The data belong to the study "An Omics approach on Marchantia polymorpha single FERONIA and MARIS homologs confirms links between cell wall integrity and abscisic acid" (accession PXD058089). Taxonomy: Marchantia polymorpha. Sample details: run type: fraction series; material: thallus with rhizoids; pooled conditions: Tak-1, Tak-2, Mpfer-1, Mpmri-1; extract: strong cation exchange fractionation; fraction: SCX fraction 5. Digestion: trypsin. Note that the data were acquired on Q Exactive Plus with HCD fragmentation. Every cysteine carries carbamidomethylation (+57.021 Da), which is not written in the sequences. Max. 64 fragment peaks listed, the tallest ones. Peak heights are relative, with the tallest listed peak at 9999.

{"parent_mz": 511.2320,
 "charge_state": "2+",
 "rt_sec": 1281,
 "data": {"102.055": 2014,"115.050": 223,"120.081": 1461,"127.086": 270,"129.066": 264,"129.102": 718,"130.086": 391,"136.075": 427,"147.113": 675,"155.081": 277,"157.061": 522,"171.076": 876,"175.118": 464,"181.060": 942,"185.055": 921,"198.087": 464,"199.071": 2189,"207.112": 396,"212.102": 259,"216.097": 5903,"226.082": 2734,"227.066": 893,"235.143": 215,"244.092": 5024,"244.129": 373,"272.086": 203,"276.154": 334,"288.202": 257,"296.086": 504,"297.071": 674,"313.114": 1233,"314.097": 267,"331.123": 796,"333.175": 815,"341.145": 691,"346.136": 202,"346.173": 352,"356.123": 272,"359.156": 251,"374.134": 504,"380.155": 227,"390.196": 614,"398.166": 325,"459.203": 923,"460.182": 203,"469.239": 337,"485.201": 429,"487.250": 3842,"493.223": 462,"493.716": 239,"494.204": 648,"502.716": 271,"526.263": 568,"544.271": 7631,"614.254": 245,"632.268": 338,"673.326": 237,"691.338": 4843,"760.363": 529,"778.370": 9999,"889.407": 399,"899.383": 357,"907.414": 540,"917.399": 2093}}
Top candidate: NESFGPGGEK
Certainty: near certain
Could also be: none
PTMs: none
Chemical formula: C43H64N12O17
Calculated monoisotopic mass: 1020.4512 Da
Share of listed intensity explained: 78%
Cleavages seen: 9 of 9
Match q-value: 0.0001
Ions assigned: 147.113 y1, 276.154 y2, 333.175 y3, 390.196 y4, 487.250 y5, 244.129 y5++, 544.271 y6, 691.338 y7, 346.173 y7++, 778.370 y8, 907.414 y9, 244.092 b2, 331.123 b3, 632.268 b6, 129.102 y1-H2O, 130.086 y1-NH3, 469.239 y5-H2O, 526.263 y6-H2O, 673.326 y7-H2O, 760.363 y8-H2O, 889.407 y9-H2O, 226.082 b2-H2O, 227.066 b2-NH3, 313.114 b3-H2O, 314.097 b3-NH3, 460.182 b4-H2O, 614.254 b6-H2O, 216.097 a2, 502.716 prec-NH3++, 115.050 int. GG, 127.086 int. GP-CO, 155.081 int. GP, 212.102 int. GPG, 341.145 int. PGGE, 102.055 E immonium, 120.081 F immonium